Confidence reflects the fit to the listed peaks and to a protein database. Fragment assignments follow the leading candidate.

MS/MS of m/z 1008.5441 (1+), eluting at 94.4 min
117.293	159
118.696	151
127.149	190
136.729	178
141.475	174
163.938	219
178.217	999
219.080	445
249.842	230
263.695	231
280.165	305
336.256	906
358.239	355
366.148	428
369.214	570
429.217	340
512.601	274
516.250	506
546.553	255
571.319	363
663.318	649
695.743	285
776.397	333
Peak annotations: 369.21 b4, 516.25 b5 +M[+15.9949], 663.32 b6 +F, 776.40 b7 +L, 366.15 int. AM[+15.9949]F, 429.22 int. PIAM[+15.9949]
Peptide matches:
- SPIAM[+15.9949]FLTI (prob. 98%)
Modifications: oxidation on M5; Monoisotopic mass: 1007.5362 Da; Precursor mass error: +0.7 ppm; Intensity explained: 33%; Bond coverage: 4 of 8; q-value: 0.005; From protein: SEC23-interacting protein (SEC23IP, Q9Y6Y8); Location: 791-799; Neutral mass: 1007.537 Da

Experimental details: Biological source: Homo sapiens. Experimental condition: extract: HLA-I bound peptides (immunoprecipitation). These are peptides measured without any protease digest. Mass spectrometer Orbitrap Fusion Lumos, fragmentation HCD.